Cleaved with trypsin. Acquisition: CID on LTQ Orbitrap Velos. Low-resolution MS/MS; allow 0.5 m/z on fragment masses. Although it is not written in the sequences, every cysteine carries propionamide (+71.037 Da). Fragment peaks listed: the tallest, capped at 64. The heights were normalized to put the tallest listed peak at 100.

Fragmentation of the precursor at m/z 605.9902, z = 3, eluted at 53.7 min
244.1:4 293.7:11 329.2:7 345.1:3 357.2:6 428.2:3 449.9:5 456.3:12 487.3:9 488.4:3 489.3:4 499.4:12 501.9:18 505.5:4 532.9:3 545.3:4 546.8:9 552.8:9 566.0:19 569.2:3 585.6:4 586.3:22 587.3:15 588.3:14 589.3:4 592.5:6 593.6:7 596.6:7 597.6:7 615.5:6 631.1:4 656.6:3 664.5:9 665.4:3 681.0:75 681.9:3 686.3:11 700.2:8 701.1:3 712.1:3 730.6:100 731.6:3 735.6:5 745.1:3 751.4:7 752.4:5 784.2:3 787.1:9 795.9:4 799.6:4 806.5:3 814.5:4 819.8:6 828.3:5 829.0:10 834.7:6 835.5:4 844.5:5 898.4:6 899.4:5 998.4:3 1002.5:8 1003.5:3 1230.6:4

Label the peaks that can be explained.
244.1 [b3]; 293.7 [y5++]; 329.2 [a4]; 357.2 [b4]; 456.3 [b5]; 487.3 [y13+++]; 489.3 [y4]; 501.9 [y9++]; 566.0 [y10++]; 586.3 [y5]; 615.5 [y11++]; 664.5 [b13++]; 681.0 [y12++]; 686.3 [b7]; 730.6 [y13++]; 787.1 [y14++]; 806.5 [y7]; 814.5 [b8]; 844.5 [y15++]; 1002.5 [y9]; 1003.5 [y9 isotope]; 1230.6 [b12]

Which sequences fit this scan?
* AGDIVMVKPVGYPWGAR 0.99

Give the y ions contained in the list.
y4, y5, y7, y9, y10, y11, y12, y13, y14 and y15.